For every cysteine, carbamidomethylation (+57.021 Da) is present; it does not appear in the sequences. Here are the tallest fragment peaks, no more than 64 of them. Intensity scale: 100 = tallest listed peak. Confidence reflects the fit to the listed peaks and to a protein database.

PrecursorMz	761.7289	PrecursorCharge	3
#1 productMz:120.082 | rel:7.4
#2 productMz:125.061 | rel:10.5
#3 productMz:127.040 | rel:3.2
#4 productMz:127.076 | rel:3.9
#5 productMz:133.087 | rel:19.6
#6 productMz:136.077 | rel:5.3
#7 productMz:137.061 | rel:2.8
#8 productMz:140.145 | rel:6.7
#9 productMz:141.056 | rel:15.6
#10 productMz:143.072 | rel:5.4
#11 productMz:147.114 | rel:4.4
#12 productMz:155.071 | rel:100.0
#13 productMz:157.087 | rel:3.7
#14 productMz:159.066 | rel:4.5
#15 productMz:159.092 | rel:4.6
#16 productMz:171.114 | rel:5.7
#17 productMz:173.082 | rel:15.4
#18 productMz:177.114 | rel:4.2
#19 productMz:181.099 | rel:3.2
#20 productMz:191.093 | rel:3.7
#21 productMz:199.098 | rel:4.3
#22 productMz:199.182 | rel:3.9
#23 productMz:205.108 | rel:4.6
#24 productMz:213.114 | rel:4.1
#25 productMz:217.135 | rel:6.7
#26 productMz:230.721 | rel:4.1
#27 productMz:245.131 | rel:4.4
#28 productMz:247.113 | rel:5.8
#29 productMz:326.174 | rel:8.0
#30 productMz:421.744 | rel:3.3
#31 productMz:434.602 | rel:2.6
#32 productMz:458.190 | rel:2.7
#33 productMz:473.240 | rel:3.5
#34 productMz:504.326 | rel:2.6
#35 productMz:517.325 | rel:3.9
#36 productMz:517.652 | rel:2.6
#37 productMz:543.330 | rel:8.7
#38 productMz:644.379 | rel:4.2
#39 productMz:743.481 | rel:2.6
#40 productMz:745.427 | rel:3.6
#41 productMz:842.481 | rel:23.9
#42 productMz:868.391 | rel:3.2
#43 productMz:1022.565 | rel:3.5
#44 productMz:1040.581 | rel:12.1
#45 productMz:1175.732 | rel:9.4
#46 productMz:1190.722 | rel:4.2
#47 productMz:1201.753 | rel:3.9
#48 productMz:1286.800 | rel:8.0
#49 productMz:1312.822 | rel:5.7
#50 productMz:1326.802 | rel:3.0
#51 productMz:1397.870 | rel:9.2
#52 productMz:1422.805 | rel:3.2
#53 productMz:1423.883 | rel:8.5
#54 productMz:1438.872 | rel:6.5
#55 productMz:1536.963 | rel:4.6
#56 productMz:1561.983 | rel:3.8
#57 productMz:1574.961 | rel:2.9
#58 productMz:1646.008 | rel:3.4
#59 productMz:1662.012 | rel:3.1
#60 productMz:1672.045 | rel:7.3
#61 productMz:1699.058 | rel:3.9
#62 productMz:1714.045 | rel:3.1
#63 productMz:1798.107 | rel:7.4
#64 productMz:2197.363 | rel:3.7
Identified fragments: y5 543.330, y6 644.379, y7 745.427, y8 842.481, y8^2+ 421.744, y10 1040.581, b2 245.131, b4 473.240, y10-H2O 1022.565, b7-H2O 868.391, a2 217.135, immonium F 120.082, immonium Y 136.077
Plausible peptides:
* FPLDYYSIPFPTPTTPLTGR	0.90
Modified residues: none; Mass error: +1.1 ppm; Explained intensity: 19%; Bond coverage: 7 of 19; Protein: Ubiquitin-associated protein 2-like (UBAP2L, Q14157); Position in protein: 830-849; Order not fixed by the main ion series: F1-P2, L3-D4, Y5-F10, P11-T12, P16-R20

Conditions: The sample was prepared from Homo sapiens. The sample: strain: Jurkat clone E6-1; material: cells; medium: RPMI-1640 with 10% FBS. Protease used: trypsin. Which instrument? Q Exactive. Fragment peaks have been charge-reduced to 1+ wherever their charge could be determined.